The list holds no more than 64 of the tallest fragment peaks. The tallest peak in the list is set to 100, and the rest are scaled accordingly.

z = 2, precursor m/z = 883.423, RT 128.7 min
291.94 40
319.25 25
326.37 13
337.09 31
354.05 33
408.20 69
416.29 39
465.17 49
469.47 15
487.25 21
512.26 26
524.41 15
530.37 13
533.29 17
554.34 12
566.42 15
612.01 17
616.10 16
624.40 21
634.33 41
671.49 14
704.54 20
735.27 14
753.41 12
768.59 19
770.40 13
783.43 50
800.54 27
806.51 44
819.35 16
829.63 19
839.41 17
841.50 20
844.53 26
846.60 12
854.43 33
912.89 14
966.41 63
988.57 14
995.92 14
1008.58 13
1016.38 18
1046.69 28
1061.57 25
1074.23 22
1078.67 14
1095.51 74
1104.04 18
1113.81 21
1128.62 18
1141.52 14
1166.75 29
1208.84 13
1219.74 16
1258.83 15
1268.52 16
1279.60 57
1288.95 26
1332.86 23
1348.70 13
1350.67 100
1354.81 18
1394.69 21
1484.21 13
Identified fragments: 319.25 = y3 +ATK | 416.29 = y4 +P | 634.33 = y6 +FA | 806.51 = y8 +TA | 966.41 = y9 +C(cam) | 1095.51 = y10 +E | 1166.75 = y11 +A | 1394.69 = y13 +DL | 671.49 = b6 | 800.54 = b7 +E | 1061.57 = b9 +C(cam)T | 1350.67 = b12 +AFA | 354.05 = b3-H2O | 487.25 = b4 or y5 | 1279.60 = y12 or b11
Interpretation: EIEDLAEC(cam)TAFAPATK (confidence 99%)
Chemical formula: C76H120N18O28S; Explained intensity: 38%; Cleavages seen: 9 of 15; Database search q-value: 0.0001; Precursor neutral mass: 1764.831 Da

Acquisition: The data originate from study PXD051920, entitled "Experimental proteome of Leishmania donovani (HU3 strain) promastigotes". Sample organism: Leishmania donovani. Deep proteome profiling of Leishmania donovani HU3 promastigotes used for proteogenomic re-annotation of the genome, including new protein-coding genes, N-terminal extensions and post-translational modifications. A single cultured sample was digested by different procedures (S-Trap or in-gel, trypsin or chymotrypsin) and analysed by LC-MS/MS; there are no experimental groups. Experimental condition: strain: HU3; material: promastigote cells; time: mid-logarithmic growth phase; medium: RPMI with 10% fetal bovine serum and hemin. Enzyme used for proteolysis: trypsin. The data come from LTQ Orbitrap Velos. Fragment m/z values are accurate only to about 0.5.